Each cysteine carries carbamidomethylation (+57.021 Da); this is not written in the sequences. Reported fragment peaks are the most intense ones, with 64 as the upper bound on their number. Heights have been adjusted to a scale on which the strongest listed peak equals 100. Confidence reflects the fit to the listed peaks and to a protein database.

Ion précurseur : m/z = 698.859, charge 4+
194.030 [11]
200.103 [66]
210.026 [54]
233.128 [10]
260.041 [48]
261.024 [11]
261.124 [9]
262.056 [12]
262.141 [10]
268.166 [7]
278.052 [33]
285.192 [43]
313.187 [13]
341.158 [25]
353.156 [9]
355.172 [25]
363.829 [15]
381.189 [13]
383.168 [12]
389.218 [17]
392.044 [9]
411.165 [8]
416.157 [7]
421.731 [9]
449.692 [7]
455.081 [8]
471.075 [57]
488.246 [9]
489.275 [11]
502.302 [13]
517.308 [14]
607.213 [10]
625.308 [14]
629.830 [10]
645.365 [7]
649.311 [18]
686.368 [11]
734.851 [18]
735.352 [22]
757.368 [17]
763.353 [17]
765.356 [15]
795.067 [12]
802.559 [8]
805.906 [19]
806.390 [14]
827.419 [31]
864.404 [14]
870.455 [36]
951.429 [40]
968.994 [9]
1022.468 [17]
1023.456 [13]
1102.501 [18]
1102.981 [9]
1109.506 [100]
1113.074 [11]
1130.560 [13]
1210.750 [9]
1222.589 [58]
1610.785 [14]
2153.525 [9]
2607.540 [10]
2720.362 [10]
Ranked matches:
#1 AAGLPSACKVNIPYKISASTNCNTVR | 0.99
Modified residues: only the fixed ones
Matched intensity: 45%
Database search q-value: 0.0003
Source protein: Non-specific lipid-transfer protein 2 (LTP2, Q9S7I3)
Precursor neutral mass: 2791.407 Da
Marked peaks: 1109.51 [y10]; 200.10 [b3]; 1222.59 [y11]; 285.19 [a4]; 951.43 [y8]; 827.42 [y22^3]; 805.91 [y14^2]; 649.31 [y5]; 757.37 [y13^2]; 1022.47 [y9]; 763.35 [y6]; 389.22 [PYK internal]; 864.40 [y7]; 1610.79 [y14]; 313.19 [b4]; 502.30 [IPYK internal]; 795.07 [y21^3]; 489.28 [y4]; 1113.07 [y19^2]; 968.99 [y17^2]; 268.17 [GLP internal]; 416.16 [PSAC internal]

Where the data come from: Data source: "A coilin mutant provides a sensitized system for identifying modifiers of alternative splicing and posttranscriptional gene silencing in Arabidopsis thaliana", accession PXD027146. This one is from Arabidopsis thaliana. Experimental condition: strain: Col-0; material: seedlings; time: 2 weeks old. Digestion of the proteins employed trypsin. Peptides were fragmented with HCD and the spectra were recorded on Q Exactive.